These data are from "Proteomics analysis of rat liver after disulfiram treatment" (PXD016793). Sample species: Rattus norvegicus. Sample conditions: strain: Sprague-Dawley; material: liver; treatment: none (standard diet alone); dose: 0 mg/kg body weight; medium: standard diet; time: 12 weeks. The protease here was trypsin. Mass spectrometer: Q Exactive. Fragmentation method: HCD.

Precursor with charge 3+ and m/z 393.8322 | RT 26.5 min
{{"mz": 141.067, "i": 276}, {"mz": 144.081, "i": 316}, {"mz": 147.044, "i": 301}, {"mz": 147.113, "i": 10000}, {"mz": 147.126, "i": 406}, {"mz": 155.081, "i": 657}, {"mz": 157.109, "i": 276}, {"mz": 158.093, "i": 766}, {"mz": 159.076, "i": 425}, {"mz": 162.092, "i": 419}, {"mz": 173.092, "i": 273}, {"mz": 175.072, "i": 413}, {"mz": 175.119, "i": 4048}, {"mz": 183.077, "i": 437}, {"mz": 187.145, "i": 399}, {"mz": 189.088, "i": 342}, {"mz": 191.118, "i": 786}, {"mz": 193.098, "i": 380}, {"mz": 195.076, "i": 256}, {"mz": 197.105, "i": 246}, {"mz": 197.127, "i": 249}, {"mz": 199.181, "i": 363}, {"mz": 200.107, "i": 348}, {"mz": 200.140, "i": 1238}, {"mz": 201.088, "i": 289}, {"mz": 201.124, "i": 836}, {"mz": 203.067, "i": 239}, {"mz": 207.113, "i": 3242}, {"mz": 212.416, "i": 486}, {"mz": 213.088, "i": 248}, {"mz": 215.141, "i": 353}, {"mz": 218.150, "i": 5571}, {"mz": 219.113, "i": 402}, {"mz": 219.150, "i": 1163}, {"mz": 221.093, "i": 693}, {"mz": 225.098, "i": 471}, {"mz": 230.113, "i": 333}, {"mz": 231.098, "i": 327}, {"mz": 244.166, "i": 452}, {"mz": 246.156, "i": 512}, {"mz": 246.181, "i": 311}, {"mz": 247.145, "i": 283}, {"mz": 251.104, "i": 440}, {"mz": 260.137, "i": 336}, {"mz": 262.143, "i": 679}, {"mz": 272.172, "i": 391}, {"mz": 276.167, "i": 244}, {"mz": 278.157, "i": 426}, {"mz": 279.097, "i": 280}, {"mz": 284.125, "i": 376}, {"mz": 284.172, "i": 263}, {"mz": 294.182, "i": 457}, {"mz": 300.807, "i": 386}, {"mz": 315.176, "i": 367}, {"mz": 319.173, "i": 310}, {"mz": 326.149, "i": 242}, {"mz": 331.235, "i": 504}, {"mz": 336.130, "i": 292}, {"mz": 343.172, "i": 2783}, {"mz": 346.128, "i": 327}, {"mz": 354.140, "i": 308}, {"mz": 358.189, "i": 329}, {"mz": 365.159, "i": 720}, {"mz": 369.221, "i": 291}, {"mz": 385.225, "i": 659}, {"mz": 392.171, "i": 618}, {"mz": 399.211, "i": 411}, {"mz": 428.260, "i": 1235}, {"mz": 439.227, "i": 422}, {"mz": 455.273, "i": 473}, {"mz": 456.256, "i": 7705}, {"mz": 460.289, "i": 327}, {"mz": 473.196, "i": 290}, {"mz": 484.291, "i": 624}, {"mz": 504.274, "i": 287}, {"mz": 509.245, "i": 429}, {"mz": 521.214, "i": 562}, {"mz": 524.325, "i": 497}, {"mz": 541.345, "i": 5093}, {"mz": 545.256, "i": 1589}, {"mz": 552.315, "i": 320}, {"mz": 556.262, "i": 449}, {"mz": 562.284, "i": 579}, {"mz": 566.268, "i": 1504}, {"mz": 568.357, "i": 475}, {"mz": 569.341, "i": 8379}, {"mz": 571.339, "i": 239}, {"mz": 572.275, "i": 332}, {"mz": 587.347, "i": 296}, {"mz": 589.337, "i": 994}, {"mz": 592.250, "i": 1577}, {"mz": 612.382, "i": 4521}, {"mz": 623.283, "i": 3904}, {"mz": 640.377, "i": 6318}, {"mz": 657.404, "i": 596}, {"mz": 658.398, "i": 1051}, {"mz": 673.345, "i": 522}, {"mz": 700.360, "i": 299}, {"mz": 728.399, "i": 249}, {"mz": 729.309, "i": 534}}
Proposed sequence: SFSEHAEC(cam)GR
Est. probability: 0.90
Elemental formula: C47H70N16O18S | Mass error: -2.3 ppm | Share of listed intensity explained: 12% | Bond coverage: 6 of 9 | From protein: N-terminal asparagine amidase (Ntan1, A0ABK0L785) | Location: 118-127 | Taxon: Rattus norvegicus
Fragment ions: y1-H2O (157.109), y1-NH3 (158.093), y1 (175.119), a2 (207.113), y6++ (365.159), y3 (392.171), y8++ (473.196), y4 (521.214), y5 (592.250), y6 (729.309)